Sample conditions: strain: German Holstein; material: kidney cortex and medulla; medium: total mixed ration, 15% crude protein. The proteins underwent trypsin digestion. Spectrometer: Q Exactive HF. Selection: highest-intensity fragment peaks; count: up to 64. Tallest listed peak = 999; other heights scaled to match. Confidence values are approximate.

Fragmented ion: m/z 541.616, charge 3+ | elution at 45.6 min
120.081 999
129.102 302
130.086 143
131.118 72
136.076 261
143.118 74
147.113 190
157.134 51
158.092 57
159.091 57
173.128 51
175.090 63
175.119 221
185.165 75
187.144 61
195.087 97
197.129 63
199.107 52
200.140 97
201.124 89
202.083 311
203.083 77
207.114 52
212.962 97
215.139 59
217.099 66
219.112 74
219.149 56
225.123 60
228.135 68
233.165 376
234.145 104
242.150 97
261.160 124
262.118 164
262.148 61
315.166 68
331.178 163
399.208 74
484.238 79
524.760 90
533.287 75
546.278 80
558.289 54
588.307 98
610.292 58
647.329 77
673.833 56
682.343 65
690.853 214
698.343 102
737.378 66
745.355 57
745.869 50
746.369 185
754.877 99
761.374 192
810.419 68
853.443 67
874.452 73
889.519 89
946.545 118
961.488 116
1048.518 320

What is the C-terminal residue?
The residue is arginine (R).

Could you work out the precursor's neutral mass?
A neutral mass of 1621.826 Da follows from (m/z − 1.00728) × 3.

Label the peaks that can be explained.
y1 +R at 175.119, y2 +S at 262.148, y3 +H at 399.208, y4 +F at 546.278, y5 +T at 647.329, y6 +N at 761.374, y7 +I at 874.452, y8 +S at 961.488, y9 +S at 1048.518, y9 2+ at 524.760, b2 +IF at 261.160, y1-NH3 at 158.092, y5-H2O 2+ at 315.166, y13-H2O 2+ at 746.369, b5-NH3 at 558.289, a2 at 233.165, internal IS-CO at 173.128, internal NI-CO at 200.140, internal IS at 201.124, internal SN at 202.083, internal NI at 228.135, imm F at 120.081

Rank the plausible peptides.
IFSNISSINTFHSR
Certainty: 99%

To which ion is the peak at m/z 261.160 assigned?
What appears at m/z 261.160 is b2, namely the first 2 residues (IF), charge 1+.

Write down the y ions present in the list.
y1, y2, y3, y4, y5, y6, y7, y8 and y9.